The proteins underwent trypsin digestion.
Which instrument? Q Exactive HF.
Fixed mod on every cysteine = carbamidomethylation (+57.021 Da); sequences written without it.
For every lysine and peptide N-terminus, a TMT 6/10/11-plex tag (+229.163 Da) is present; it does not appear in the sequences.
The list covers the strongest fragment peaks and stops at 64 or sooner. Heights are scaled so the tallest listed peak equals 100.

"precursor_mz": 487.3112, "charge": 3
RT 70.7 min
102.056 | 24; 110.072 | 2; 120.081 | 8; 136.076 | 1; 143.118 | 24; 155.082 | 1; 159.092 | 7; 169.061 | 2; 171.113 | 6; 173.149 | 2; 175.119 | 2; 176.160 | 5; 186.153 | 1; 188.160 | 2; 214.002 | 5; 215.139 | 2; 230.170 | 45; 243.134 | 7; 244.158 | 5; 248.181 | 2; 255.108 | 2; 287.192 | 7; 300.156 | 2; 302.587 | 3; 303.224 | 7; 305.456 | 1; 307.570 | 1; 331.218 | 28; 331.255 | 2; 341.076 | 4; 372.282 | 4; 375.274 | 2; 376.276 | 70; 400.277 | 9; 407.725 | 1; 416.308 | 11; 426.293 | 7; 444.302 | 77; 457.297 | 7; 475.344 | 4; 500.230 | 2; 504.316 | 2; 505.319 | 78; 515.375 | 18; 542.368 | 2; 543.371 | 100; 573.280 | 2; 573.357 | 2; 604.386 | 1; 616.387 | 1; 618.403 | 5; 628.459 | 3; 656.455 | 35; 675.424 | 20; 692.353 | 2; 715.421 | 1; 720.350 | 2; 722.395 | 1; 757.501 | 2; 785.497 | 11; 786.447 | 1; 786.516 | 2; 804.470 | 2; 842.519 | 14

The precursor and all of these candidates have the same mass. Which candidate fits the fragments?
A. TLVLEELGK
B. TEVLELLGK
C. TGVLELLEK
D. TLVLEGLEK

D

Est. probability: 99%
Peaks accounted for: 102.056 = immonium E | 143.118 = internal GL-CO | 171.113 = internal GL | 215.139 = internal LE-CO | 230.170 = cleaved tag | 243.134 = internal LE | 244.158 = y2-H2O 2+ | 300.156 = internal LEG | 303.224 = a1 | 331.218 = b1 | 376.276 = y1 | 416.308 = a2 | 426.293 = b2-H2O | 444.302 = b2 | 505.319 = y2 | 515.375 = a3 | 543.371 = b3 | 618.403 = y3 | 628.459 = a4 | 656.455 = b4 | 675.424 = y4 | 757.501 = a5 | 785.497 = b5 | 804.470 = y5 | 842.519 = b6